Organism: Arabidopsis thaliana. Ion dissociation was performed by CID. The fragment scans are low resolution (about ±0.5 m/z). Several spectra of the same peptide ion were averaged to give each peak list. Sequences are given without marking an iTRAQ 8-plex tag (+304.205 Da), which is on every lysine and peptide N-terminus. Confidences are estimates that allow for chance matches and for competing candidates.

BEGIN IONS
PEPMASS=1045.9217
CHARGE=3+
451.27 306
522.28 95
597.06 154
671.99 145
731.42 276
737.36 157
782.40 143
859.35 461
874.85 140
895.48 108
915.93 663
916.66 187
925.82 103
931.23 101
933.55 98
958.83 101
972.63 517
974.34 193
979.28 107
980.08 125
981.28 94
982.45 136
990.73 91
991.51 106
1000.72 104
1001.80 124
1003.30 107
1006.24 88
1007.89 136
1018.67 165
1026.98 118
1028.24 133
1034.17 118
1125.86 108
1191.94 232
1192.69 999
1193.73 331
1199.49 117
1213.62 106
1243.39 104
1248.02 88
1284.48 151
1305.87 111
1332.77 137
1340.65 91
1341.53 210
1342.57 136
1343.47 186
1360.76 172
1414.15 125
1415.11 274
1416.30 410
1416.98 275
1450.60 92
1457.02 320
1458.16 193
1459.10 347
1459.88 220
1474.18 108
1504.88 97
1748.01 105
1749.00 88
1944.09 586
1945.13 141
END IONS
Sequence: VVDIPNSMTVLDELLPISIEMAK (confidence 55%); or VVN(+0.98)IPNSMTVLDELLPISIEMAK (confidence 35%); or something else (confidence 10%)
Peak assignments for the first candidate:
* 451.27 = y(1)
* 522.28 = y(2)
* 597.06 = y(8)²⁺
* 731.42 = b(4)
* 737.36 = b(11)²⁺
* 782.40 = y(4)
* 859.35 = b(13)²⁺
* 895.48 = y(5)
* 915.93 = b(14)²⁺
* 972.63 = b(15)²⁺
* 982.45 = y(6)
* 1192.69 = y(8)
* 1193.73 = y(8)+i
* 1305.87 = y(9)
* 1332.77 = a(10)
* 1343.47 = b(22)²⁺
* 1360.76 = b(10)
* 1944.09 = b(15)
* 1945.13 = b(15)+i